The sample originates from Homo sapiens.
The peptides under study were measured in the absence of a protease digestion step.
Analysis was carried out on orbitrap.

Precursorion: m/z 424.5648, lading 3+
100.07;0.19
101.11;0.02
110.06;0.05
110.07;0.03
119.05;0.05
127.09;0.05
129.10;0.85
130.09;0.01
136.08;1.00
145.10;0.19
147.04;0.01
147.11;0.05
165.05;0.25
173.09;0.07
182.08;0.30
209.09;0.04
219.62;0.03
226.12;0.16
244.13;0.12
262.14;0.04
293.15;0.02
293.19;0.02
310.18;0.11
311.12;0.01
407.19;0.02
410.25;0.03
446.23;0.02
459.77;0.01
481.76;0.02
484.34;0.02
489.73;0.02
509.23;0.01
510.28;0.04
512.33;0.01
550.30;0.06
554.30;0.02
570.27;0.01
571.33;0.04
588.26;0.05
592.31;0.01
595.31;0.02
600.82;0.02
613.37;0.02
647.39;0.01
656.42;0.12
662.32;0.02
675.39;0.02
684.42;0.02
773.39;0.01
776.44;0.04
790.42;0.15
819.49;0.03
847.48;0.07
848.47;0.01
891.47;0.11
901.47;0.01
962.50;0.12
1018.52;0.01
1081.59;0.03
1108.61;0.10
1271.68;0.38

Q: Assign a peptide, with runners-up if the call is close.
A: ATKRNIYDKY - 0.99

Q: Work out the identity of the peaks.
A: 182.08 -> y1, 310.18 -> y2, 588.26 -> y4, 550.30 -> y8 2+, 600.82 -> y9 2+, 173.09 -> b2, 571.33 -> b5, 684.42 -> b6, 847.48 -> b7, 962.50 -> b8, 481.76 -> b8 2+, 293.15 -> y2-NH3, 407.19 -> y3-H2O, 1081.59 -> y8-H2O, 592.31 -> y9-NH3 2+, 554.30 -> b5-NH3, 145.10 -> a2, 656.42 -> a6, 1271.68 -> parent, 244.13 -> internal DK, 512.33 -> internal KRNI, 101.11 -> imm. K, 136.08 -> imm. Y

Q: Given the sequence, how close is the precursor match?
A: The computed m/z is 424.5629; the error is therefore +4.4 ppm.

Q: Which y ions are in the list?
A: y1, y2, y4, y8 and y9.

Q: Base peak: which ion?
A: The annotation at m/z 136.08 is imm. Y, which stands for the immonium ion of tyrosine.